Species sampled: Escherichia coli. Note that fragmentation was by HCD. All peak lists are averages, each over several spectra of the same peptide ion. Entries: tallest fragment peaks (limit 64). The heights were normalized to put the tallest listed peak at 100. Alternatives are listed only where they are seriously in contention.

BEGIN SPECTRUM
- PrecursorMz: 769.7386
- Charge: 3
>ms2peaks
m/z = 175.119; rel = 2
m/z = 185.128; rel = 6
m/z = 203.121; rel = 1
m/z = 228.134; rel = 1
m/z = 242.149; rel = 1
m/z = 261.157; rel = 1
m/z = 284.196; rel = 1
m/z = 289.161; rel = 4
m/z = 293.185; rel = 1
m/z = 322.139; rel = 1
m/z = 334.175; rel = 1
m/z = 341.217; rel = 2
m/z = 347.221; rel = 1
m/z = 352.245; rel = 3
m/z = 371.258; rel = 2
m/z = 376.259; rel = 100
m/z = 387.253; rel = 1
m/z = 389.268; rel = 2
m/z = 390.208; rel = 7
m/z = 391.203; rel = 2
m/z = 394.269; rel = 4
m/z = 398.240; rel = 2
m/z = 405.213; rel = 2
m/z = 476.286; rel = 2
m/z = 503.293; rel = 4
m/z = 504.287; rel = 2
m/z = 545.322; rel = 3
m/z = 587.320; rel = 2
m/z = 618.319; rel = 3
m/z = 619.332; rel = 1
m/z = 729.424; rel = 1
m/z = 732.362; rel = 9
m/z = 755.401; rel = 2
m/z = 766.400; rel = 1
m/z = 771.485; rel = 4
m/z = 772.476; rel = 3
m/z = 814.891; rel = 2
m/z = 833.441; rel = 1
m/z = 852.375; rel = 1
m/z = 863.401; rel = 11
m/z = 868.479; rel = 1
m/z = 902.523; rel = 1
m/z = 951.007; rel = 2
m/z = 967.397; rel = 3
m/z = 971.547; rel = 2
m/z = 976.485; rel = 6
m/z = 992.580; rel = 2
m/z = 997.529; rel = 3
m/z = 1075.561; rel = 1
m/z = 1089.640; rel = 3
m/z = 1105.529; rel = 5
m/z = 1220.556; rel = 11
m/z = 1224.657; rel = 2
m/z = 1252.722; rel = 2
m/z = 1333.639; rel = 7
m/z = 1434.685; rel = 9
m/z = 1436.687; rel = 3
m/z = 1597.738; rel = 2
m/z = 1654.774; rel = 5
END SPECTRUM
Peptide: VAAKLAVGYTLDELMNDITGGR
Conf.: 99%
Mods: none
Theoretical neutral mass: 2306.1940 Da
Bonds covered: 15 of 21
Taxon: Escherichia coli
Order not shown by the fragments: V1-A3, K4-V7
Explained peaks: 175.119 [y1]; 228.134 [internal AVG]; 242.149 [b3]; 284.196 [internal LAV]; 289.161 [y3]; 322.139 [internal GYT]; 341.217 [internal LAVG]; 347.221 [b8-NH3^2]; 390.208 [y4]; 391.203 [internal AVGY]; 503.293 [y5]; 618.319 [y6]; 619.332 [y6 M+1]; 732.362 [y7]; 863.401 [y8]; 976.485 [y9]; 1105.529 [y10]; 1220.556 [y11]; 1333.639 [y12]; 1434.685 [y13]; 1597.738 [y14]; 1654.774 [y15]